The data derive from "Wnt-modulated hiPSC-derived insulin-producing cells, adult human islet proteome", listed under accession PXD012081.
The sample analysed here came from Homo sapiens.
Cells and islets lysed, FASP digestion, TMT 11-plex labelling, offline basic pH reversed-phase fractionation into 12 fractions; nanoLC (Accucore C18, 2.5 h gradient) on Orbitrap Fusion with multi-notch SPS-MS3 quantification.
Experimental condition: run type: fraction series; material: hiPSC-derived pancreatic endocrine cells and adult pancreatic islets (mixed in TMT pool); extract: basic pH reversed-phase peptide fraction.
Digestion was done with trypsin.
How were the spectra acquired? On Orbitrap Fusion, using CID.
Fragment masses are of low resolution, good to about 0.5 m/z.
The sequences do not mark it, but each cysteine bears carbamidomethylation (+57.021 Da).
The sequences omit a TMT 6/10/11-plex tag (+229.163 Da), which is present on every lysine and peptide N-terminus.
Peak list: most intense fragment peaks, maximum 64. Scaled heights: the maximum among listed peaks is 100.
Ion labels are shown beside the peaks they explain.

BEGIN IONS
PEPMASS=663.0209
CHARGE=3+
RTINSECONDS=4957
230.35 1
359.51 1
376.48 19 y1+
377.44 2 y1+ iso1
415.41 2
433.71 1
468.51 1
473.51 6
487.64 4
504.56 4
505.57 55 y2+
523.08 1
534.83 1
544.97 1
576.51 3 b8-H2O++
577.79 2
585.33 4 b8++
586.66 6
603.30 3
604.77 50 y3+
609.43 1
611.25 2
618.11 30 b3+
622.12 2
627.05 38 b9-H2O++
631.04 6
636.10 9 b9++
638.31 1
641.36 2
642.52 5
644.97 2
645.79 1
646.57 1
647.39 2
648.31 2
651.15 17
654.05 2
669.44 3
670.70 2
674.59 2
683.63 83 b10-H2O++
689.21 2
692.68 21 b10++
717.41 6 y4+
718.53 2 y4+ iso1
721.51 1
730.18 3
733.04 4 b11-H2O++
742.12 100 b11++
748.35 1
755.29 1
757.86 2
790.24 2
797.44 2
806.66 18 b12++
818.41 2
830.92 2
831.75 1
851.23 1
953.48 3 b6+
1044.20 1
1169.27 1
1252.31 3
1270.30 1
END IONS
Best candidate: VCEATYDTTLVEK
Confidence: confident
Mods: only the fixed ones | Chemical formula: C81[13C]8H145N17[15N]2O29S | Calculated mass: 1986.0385 Da | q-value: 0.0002 | Protein's organism: Homo sapiens